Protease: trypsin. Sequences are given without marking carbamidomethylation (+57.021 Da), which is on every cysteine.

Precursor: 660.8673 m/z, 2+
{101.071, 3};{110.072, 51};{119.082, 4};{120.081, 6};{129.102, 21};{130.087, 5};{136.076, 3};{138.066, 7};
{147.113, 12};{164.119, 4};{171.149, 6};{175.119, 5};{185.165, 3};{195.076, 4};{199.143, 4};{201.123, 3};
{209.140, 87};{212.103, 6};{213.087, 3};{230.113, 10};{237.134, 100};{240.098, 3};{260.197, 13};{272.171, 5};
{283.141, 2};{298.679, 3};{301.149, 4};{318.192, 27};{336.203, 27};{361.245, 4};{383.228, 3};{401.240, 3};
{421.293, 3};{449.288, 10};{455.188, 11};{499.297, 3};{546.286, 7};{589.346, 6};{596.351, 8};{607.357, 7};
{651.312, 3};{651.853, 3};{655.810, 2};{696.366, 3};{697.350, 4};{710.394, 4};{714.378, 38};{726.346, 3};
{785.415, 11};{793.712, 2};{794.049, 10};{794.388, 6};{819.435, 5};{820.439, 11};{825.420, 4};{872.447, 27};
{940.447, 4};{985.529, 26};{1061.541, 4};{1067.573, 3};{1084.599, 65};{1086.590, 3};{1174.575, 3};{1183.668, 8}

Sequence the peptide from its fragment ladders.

The 2+ precursor at m/z 660.8673 corresponds to a neutral mass of 1319.720 Da.

y series from the C-terminal end, starting value H2O + H+ (19.018):
y1 147.113: +128.095 = K
y2 260.197: +113.084 = L/I
y(n) 546.286: +286.089 = an unread stretch
y(n) 714.378: +168.092 = a gap, perhaps A + P
y(n) 785.415: +71.037 = A
y(n) 872.447: +87.032 = S
y(n) 985.529: +113.082 = L/I
y(n) 1084.599: +99.070 = V
y(n) 1183.668: +99.069 = V
From the last y ion to the intact peptide (MH+): 137.06 = H

b series, N-terminal end first, starting from the mass of a proton (1.007):
b2 237.134: +236.127 = a gap, perhaps H + V
b3 336.203: +99.069 = V
b4 449.288: +113.085 = L/I
b6 607.357: +158.069 = a gap, perhaps A + S, or G + T
b(n) 1061.541: +454.184 = an unread stretch
The whole peptide (MH+ - H2O) lies 241.18 above the last b ion, matching a gap, perhaps K + L/I

Partial sequence: HVVLSA[168.092 Da][286.089 Da]LK. Mass does not tell L from I, so L stands for either.

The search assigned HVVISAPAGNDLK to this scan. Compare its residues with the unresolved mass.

Gap 168.092 -> PA (168.090)
Gap 286.089 -> GND (286.091)
Calculated mass 1319.720 Da; observed 1319.720 Da.

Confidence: very high, 99%
Identified fragments: 237.134: b2, 209.140: a2, 1084.599: y11, 110.072: imm(H), 714.378: y7, 872.447: y9, 318.192: b3-H2O, 336.203: b3, 985.529: y10, 129.102: y1-H2O, 260.197: y2, 147.113: y1, 455.188: int. PAGND, 785.415: y8, 449.288: b4, 1183.668: y12, 546.286: y5, 607.357: b6, 171.149: int. VV-CO, 589.346: b6-H2O, 130.087: y1-NH3, 1061.541: b11, 199.143: int. VV, 697.350: y7-NH3, 421.293: a4, 1067.573: y11-NH3, 201.123: int. IS, 696.366: y7-H2O